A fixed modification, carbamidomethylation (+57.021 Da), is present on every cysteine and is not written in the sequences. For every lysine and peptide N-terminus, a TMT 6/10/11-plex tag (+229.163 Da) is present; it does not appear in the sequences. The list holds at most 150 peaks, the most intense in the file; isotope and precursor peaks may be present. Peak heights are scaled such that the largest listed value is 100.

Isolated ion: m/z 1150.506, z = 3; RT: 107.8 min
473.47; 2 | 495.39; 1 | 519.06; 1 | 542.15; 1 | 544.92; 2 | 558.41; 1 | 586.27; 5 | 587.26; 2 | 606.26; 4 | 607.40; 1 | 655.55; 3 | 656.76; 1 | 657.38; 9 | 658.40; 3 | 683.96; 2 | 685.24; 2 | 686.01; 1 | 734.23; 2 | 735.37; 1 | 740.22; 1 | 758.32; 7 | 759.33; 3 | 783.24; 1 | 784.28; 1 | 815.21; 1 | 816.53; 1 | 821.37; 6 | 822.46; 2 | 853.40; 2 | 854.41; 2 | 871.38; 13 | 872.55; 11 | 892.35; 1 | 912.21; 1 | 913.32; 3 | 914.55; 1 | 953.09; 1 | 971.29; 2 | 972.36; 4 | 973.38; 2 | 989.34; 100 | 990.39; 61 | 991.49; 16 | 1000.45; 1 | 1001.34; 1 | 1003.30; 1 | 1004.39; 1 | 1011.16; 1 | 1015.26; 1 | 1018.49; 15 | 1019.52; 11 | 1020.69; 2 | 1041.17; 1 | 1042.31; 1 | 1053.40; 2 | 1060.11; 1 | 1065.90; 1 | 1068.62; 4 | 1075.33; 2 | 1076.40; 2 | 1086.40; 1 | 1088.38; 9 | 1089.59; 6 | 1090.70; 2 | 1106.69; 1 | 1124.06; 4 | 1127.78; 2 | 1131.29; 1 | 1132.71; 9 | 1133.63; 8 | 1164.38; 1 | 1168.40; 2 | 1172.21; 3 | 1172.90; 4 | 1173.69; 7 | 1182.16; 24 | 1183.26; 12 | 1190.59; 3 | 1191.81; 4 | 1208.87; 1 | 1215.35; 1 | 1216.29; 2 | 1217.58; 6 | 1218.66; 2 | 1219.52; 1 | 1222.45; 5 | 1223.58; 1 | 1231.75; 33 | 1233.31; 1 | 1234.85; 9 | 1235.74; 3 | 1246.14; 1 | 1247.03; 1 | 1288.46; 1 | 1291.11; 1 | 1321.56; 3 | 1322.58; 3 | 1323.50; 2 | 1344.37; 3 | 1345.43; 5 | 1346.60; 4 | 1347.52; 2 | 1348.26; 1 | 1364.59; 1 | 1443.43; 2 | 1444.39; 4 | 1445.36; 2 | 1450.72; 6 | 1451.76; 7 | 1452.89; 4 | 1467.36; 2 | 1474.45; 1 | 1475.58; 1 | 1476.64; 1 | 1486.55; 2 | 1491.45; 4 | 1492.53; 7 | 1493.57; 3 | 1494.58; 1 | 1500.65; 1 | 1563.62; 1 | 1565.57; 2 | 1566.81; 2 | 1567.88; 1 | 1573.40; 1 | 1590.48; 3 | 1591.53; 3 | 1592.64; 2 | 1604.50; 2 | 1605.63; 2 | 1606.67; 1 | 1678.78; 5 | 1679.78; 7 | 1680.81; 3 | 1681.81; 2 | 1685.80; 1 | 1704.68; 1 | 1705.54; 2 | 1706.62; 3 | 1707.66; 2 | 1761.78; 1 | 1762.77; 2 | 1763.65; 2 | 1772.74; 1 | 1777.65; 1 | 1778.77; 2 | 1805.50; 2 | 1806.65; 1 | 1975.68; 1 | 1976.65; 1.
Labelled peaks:
544.92 → y(10)++
586.27 → b(3)
587.26 → b(3) 13C
606.26 → y(5)
607.40 → y(5) 13C
657.38 → b(4)
658.40 → b(4) 13C
734.23 → y(6)
735.37 → y(6) 13C
758.32 → b(5)
759.33 → b(5) 13C
821.37 → y(7)
822.46 → y(7) 13C
871.38 → b(6)
972.36 → y(9)-NH3
973.38 → y(9)-NH3 13C
989.34 → y(9)
990.39 → y(9) 13C
1018.49 → b(7)
1019.52 → b(7) 13C
1088.38 → y(10)
1132.71 → b(18)-H3PO4++
1182.16 → b(19)-H3PO4++
1190.59 → b(9)
1217.58 → y(11)
1218.66 → y(11) 13C
1321.56 → b(10)
1322.58 → b(10) 13C
1450.72 → b(11)
1590.48 → y(14)
1678.78 → b(13)
Ranking:
1) ENLATLFGDMEDLT(+79.97)DEEEVPASQSTENR, 0.99
Modified residues: phosphorylation on T14; Monoisotopic mass: 3448.5068 Da; Matched intensity: 51%; Backbone bonds with an ion: 16 of 27; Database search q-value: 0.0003; Protein: Protein MCM10 homolog (MCM10, Q7L590); Precursor neutral mass: 3448.496 Da

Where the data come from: Organism(s): Homo sapiens. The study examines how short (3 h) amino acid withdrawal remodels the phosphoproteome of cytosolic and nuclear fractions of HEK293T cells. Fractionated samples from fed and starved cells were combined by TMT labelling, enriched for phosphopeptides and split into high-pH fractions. Sample conditions: strain: HEK293T; material: cells; extract: phosphopeptide enrichment (Fe-NTA); fraction: 4. Enzymatic digestion was performed using trypsin. Measured on Orbitrap Fusion Lumos (CID). Fragment tolerance: 0.5 m/z.